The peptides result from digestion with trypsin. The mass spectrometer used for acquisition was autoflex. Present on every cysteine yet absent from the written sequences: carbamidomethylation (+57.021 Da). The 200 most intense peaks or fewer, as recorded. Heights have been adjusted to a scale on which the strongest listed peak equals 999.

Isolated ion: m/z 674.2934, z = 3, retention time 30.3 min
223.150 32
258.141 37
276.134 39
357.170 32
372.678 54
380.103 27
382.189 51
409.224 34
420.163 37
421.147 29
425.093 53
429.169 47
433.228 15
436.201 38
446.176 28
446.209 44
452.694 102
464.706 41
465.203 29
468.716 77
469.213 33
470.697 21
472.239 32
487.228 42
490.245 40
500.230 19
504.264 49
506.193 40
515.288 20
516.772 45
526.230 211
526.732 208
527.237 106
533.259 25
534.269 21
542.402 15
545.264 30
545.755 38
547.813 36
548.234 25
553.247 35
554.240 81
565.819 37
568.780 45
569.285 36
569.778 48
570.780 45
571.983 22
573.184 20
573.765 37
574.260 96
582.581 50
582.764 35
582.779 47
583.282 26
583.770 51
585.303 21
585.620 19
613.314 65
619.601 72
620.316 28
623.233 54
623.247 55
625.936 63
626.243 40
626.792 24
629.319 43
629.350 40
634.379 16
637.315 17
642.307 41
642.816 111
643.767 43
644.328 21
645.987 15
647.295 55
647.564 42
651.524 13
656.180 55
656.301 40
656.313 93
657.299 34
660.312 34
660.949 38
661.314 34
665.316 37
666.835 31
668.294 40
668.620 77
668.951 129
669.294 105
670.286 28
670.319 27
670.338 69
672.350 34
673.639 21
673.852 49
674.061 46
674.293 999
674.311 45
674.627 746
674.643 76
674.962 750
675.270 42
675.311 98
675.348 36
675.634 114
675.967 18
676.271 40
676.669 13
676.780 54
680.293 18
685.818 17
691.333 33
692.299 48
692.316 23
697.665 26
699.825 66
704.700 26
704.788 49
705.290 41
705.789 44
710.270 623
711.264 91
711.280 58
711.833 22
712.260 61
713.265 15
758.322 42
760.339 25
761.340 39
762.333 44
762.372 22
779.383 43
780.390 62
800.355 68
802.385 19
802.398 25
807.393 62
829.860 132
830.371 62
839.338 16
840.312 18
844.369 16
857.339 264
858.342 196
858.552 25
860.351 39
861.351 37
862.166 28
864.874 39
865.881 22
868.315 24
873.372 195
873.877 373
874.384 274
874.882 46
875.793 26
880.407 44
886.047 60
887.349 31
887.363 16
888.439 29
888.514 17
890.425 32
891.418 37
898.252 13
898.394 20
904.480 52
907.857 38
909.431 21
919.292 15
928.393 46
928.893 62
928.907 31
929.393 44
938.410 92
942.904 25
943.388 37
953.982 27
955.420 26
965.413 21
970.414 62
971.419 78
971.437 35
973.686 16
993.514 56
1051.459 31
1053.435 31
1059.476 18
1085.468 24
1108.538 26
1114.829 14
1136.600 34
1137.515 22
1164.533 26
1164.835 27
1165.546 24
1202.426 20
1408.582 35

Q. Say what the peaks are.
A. 623.233: y4+ | 710.270: y5+ | 857.339: y6+ | 429.169: y6++ | 970.414: y7+ | 1085.468: y8+ | 1408.582: y11+ | 704.788: y11++ | 761.340: y12++ | 829.860: y13++ | 873.372: y14++ | 276.134: b2+ | 500.230: b4+ | 613.314: b5+ | 670.338: b6+ | 807.393: b7+ | 468.716: b8++ | 1051.459: b9+ | 526.230: b9++ | 1164.533: b10+ | 582.779: b10++ | 656.313: b11++ | 699.825: b12++ | 446.176: y3-NH3+ | 839.338: y6-H2O+ | 840.312: y6-NH3+ | 420.163: y6-H2O++ | 864.874: y14-NH3++ | 928.393: y15-H2O++ | 928.893: y15-NH3++ | 573.765: b10-H2O++ | 574.260: b10-NH3++ | 647.295: b11-H2O++ | 668.294: prec-H2O+++ | 668.620: prec-NH3+++ | 674.293: prec+++ | 526.732: b9++ M+1 | 527.237: b9++ M+2 | 583.282: b10++ M+1 | 668.951: prec-NH3+++ M+1 | 674.627: prec+++ M+1 | 674.962: prec+++ M+2 | 705.290: y11++ M+1 | 705.789: y11++ M+2 | 858.342: y6+ M+1 | 873.877: y14++ M+1 | 874.384: y14++ M+2 | 874.882: y14++ M+3 | 929.393: y15-NH3++ M+1 | 1165.546: b10+ M+1

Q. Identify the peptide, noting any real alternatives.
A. FQSHLGHEDLFSCCQR
Probability: 99%
Next best: n/a

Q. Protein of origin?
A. Major facilitator superfamily domain-containing protein 4A (MFSD4A, Q8N468), residues 282 to 297.

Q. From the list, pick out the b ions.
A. b2, b4, b5, b6, b7, b8, b9, b10, b11 and b12.